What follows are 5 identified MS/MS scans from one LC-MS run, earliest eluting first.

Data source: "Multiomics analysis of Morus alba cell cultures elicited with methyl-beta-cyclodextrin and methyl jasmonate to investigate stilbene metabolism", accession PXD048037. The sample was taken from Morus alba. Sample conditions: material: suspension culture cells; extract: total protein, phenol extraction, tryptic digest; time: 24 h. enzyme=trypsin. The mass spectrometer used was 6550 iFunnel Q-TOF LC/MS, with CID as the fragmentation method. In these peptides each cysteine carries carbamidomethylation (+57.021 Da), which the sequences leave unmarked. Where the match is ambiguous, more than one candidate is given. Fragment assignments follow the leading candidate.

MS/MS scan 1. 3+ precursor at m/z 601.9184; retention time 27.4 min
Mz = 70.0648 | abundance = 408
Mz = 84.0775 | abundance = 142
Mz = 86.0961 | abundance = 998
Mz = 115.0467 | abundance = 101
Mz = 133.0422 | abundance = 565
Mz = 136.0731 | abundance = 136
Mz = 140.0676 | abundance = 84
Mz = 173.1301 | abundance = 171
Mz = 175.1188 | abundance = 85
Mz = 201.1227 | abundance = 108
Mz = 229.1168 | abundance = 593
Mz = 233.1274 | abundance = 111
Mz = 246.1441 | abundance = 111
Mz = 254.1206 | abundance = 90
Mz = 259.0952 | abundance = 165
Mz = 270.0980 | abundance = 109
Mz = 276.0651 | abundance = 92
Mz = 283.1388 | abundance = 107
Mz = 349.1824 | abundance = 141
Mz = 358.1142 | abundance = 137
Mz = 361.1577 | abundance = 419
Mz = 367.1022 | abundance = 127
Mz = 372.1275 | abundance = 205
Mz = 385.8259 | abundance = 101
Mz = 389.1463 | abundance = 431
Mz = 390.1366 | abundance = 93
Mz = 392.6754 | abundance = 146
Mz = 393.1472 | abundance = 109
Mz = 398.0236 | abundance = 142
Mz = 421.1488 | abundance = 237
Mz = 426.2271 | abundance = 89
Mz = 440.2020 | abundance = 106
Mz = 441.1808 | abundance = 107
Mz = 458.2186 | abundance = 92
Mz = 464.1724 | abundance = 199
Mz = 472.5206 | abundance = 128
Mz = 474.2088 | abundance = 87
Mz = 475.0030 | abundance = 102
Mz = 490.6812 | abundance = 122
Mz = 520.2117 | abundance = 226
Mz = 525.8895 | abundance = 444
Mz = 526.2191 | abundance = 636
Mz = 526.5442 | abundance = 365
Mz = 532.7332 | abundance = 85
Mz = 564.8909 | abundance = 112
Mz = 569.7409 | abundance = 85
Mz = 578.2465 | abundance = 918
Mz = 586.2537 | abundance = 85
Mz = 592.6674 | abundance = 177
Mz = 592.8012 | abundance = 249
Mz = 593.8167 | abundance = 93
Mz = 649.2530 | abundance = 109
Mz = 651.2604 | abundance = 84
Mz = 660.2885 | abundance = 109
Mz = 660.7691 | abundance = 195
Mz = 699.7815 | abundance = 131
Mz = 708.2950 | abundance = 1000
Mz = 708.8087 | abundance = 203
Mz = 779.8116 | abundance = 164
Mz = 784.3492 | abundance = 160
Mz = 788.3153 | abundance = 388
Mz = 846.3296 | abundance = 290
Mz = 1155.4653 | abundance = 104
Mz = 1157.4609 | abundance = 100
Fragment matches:
175.1188 y(1) +R
426.2271 y(3) +HN
586.2537 y(4) +C
784.3492 y(6) +PT
392.6754 y(6)^2
1155.4653 y(9) +PCN
578.2465 y(9)^2
708.2950 y(11)^2 +PY
788.3153 y(12)^2 +C
229.1168 b(2) +ID
389.1463 b(3) +C
649.2530 b(5) +PY
441.1808 y(7)-NH3^2
651.2604 y(10)-NH3^2
699.7815 y(11)-NH3^2
779.8116 y(12)-NH3^2
201.1227 a(2)
361.1577 a(3)
276.0651 int(DC)
421.1488 int(CPY)
70.0648 imm. P
86.0961 imm. L/I
133.0422 imm. C(cam)
136.0731 imm. Y
Proposed sequence: IDCPYPCNPTCHNR, 0.99
Error: +2.6 ppm
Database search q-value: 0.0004
Neutral mass: 1802.733 Da
Stretches of unproven order: I1-D2, P4-Y5, P6-N8, P9-T10, H12-N13

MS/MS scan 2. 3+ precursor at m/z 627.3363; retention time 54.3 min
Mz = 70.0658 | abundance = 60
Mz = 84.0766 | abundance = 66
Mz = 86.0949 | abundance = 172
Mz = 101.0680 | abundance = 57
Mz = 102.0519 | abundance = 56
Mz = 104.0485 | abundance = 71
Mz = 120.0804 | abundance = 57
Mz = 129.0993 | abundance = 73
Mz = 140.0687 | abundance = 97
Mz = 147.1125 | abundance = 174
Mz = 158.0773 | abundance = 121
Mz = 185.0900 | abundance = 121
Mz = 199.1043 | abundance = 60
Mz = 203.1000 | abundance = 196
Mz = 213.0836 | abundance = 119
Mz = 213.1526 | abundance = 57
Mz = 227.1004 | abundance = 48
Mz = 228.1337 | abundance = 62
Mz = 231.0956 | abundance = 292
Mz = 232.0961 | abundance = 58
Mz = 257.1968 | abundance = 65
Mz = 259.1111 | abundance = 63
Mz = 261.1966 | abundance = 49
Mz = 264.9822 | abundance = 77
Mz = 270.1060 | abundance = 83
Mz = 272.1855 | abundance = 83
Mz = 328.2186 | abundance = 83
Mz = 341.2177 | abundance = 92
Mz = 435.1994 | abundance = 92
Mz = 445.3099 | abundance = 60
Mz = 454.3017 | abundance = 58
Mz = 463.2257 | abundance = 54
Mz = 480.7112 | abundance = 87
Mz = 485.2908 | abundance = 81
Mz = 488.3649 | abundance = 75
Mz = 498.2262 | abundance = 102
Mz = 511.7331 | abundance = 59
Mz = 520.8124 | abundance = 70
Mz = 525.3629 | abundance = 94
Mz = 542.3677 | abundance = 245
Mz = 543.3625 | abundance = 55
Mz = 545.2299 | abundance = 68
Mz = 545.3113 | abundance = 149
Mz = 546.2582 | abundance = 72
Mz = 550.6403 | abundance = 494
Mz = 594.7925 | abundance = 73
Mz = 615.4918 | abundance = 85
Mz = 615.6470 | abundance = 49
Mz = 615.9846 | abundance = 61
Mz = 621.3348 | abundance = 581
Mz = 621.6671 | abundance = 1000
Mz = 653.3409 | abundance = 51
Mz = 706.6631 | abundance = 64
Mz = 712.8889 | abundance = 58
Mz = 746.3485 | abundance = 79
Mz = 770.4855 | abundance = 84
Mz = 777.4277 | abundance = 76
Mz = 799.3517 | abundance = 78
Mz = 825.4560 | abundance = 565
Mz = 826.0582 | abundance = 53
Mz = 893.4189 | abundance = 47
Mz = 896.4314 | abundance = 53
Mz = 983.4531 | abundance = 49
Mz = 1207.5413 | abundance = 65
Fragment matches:
147.1125 y(1) +K
445.3099 y(4) +GLK
542.3677 y(5) +P
770.4855 y(7) +DL
485.2908 y(9)^2 +QA
825.4560 y(15)^2
550.6403 y(15)^3
231.0956 b(2) +ET
257.1968 y(2)-H2O
213.0836 b(2)-H2O
746.3485 b(7)-H2O
893.4189 b(8)-H2O
511.7331 b(9)-NH3^2
1207.5413 b(11)-H2O
203.1000 a(2)
621.3348 precursor-H2O^3
621.6671 precursor-NH3^3
435.1994 int(PEAH)
70.0658 imm. P
86.0949 imm. L/I
120.0804 imm. F
232.0961 b(2) isotope
Proposed sequence: ETPEAHVFQADLPGLKK, 0.90
Error: +1.7 ppm
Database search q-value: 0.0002
Neutral mass: 1878.987 Da
Stretches of unproven order: E1-T2, P3-F8, Q9-A10, D11-L12, G14-K16

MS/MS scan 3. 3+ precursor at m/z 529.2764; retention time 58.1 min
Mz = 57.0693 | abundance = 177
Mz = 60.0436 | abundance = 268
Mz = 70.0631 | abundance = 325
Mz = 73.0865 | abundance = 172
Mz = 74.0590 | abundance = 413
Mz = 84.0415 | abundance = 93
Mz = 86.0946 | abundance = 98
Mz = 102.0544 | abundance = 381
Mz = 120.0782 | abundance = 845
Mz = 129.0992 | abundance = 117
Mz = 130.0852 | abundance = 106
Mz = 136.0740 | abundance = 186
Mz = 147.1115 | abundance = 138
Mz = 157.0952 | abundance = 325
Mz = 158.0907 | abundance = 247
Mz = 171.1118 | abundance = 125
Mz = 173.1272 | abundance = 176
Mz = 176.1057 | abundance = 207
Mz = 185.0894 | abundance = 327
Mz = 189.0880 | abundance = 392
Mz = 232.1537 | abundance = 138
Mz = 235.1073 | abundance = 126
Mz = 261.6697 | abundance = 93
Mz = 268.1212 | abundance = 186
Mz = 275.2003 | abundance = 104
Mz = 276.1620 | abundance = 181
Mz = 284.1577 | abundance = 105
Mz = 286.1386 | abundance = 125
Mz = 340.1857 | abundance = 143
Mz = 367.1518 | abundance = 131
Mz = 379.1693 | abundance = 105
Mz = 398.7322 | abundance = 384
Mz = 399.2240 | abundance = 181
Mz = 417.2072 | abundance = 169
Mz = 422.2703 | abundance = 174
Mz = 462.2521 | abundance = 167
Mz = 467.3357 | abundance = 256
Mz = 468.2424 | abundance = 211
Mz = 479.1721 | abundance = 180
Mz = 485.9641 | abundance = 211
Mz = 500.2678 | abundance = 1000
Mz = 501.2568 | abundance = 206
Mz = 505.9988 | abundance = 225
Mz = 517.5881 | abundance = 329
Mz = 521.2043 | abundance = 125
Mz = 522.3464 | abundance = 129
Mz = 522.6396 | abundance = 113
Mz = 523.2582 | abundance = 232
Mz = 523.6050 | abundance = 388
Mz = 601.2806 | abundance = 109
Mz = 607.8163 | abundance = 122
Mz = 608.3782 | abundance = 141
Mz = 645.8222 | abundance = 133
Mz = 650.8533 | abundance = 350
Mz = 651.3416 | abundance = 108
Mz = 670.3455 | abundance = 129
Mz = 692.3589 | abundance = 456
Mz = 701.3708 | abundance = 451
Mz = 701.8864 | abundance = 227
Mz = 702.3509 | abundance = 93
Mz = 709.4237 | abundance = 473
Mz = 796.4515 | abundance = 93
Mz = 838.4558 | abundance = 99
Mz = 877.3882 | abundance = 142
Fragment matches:
147.1115 y(1) +K
74.0590 y(1)^2
422.2703 y(3) +FK
608.3782 y(5) +SV
709.4237 y(6) +T
838.4558 y(7) +E
650.8533 y(11)^2
701.3708 y(12)^2 +T
185.0894 b(2) +SP
286.1386 b(3) +T
601.2806 b(6) +SLD
877.3882 b(8) +FE
130.0852 y(1)-NH3
692.3589 y(12)-H2O^2
468.2424 b(5)-H2O
60.0436 a(1)
157.0952 a(2)
523.6050 precursor-NH3^3
189.0880 int(TS)
399.2240 int(PTSL)
70.0631 imm. P
86.0946 imm. L/I
102.0544 imm. E
120.0782 imm. F
Proposed sequence: SPTSLDFETSVFKK, 0.99
Error: +2.4 ppm
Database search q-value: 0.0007
Neutral mass: 1584.807 Da
Stretches of unproven order: S1-P2, S4-D6, S10-V11, F12-K13

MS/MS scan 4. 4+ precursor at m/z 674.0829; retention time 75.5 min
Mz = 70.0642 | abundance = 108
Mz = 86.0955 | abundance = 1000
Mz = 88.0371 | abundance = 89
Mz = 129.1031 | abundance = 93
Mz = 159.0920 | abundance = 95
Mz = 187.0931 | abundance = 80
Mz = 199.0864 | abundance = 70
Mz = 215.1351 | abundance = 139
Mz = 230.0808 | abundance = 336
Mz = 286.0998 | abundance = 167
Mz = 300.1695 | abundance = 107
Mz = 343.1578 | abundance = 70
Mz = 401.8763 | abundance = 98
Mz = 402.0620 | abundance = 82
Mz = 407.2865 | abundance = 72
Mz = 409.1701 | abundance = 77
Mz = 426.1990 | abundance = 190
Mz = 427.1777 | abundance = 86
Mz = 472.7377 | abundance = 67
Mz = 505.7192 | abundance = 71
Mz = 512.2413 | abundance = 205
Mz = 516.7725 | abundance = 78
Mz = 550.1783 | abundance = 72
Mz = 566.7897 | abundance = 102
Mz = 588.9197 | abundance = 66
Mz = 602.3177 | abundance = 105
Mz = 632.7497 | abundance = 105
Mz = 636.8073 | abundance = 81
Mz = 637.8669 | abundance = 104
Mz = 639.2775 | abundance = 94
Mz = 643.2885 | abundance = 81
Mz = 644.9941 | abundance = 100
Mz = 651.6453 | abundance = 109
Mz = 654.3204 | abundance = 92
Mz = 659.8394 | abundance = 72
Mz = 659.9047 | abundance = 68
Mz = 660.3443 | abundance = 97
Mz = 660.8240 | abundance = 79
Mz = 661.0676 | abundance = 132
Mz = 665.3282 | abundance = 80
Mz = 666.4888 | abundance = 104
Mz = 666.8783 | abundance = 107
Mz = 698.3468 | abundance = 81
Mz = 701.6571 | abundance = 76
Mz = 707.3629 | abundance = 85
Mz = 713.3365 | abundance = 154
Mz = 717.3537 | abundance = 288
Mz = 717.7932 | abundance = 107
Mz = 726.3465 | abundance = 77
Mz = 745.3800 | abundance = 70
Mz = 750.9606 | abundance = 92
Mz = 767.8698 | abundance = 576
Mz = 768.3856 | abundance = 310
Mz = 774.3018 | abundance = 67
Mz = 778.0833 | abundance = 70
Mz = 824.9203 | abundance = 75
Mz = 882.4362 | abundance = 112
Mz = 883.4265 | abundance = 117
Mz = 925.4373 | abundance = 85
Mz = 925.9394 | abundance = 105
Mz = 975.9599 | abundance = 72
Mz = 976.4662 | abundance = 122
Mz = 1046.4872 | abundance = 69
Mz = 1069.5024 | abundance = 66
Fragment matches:
602.3177 y(11)^2
401.8763 y(11)^3
659.8394 y(12)^2 +D
717.3537 y(13)^2 +D
767.8698 y(14)^2 +T
512.2413 y(14)^3
925.4373 y(17)^2 +SDI
975.9599 y(18)^2 +T
230.0808 b(2) +DN
343.1578 b(3) +L
1046.4872 b(9)
426.1990 b(4)-H2O
427.1777 b(4)-NH3
726.3465 b(6)-NH3
300.1695 int(LW)
86.0955 imm. L/I
159.0920 imm. W
660.3443 y(12)^2 isotope
925.9394 y(17)^2 isotope
976.4662 y(18)^2 isotope
Proposed sequence: DNLTLWTSDITDDAGDEIKEASKR, 0.90
Error: +7.3 ppm
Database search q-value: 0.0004
Neutral mass: 2692.302 Da
Stretches of unproven order: D1-N2, T4-W6, S8-D9, A14-R24

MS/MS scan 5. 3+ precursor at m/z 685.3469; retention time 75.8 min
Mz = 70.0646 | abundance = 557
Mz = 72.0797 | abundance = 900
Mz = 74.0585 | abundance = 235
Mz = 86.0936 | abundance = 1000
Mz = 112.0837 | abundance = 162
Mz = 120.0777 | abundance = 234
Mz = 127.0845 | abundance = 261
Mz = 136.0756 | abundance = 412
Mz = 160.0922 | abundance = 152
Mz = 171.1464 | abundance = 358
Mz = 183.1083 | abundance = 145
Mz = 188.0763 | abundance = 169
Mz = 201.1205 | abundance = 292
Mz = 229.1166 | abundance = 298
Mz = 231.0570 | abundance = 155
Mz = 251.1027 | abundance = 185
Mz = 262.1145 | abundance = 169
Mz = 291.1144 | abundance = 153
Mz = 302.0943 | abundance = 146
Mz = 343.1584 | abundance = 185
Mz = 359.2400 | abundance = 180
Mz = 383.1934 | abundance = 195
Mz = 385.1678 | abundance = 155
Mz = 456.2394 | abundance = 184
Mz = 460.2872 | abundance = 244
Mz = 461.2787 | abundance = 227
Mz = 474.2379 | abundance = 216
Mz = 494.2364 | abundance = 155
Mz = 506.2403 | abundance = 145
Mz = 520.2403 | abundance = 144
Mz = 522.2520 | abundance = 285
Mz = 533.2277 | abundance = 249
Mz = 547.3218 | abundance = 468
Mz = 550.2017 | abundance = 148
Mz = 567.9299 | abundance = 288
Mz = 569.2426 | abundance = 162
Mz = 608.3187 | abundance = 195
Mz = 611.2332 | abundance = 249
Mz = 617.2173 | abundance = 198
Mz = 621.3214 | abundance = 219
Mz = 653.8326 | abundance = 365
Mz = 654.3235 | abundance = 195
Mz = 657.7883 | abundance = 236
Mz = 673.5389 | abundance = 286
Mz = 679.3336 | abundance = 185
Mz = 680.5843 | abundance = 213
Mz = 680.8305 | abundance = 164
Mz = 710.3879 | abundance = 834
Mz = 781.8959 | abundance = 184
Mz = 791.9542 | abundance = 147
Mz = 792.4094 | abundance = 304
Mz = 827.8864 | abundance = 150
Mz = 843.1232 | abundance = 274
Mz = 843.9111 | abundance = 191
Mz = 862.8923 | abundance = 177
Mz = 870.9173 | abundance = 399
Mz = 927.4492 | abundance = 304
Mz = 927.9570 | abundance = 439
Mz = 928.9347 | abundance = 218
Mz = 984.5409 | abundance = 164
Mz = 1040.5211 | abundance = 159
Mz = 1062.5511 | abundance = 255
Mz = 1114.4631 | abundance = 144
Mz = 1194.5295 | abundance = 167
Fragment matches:
359.2400 y(3) +AIR
460.2872 y(4) +T
547.3218 y(5) +S
710.3879 y(6) +Y
653.8326 y(12)^2
229.1166 b(2) +VE
343.1584 b(3) +N
456.2394 b(4) +L
792.4094 y(7)-NH3
201.1205 a(2)
679.3336 precursor-H2O^3
383.1934 int(GPLD)
520.2403 int(ENLY)
70.0646 imm. P
72.0797 imm. V
74.0585 imm. T
86.0936 imm. L/I
136.0756 imm. Y
Proposed sequence: VENLYEGPLDDVYSTAIR, 0.90
Error: +9.0 ppm
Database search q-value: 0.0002
Neutral mass: 2053.019 Da
Stretches of unproven order: V1-E2, Y5-E6, G7-V12, A16-R18